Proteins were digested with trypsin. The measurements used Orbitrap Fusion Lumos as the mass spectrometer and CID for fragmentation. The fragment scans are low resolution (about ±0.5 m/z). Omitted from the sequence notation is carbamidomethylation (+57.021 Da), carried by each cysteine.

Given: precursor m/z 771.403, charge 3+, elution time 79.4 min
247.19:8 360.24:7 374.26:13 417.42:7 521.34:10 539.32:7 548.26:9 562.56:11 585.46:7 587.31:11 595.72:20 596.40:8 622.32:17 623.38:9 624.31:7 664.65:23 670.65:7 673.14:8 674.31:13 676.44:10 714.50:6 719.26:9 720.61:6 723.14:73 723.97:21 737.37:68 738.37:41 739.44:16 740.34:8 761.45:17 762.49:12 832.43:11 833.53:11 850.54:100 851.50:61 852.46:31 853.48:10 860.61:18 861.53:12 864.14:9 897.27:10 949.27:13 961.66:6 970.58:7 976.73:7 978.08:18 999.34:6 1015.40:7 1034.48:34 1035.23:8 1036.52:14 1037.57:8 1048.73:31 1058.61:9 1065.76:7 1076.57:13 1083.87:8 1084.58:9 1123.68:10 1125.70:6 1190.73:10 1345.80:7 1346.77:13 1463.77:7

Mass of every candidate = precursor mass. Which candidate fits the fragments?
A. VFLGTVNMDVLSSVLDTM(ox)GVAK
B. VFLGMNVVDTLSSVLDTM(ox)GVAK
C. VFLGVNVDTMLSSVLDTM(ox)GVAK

Candidate B, VFLGMNVVDTLSSVLDTM(ox)GVAK.

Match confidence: 99%
Fragment ions: 374.26 -> y4, 521.34 -> y5, 622.32 -> y6, 737.37 -> y7, 850.54 -> y8, 1036.52 -> y10, 1123.68 -> y11, 562.56 -> y11^2, 247.19 -> b2, 360.24 -> b3, 548.26 -> b5, 761.45 -> b7, 860.61 -> b8, 1076.57 -> b10, 595.72 -> b11^2, 719.26 -> y7-18, 832.43 -> y8-18, 1058.61 -> b10-18, 1345.80 -> b13-18, 723.14 -> b14-18^2, 623.38 -> y6 isotope, 738.37 -> y7 isotope, 851.50 -> y8 isotope, 861.53 -> b8 isotope, 1037.57 -> y10 isotope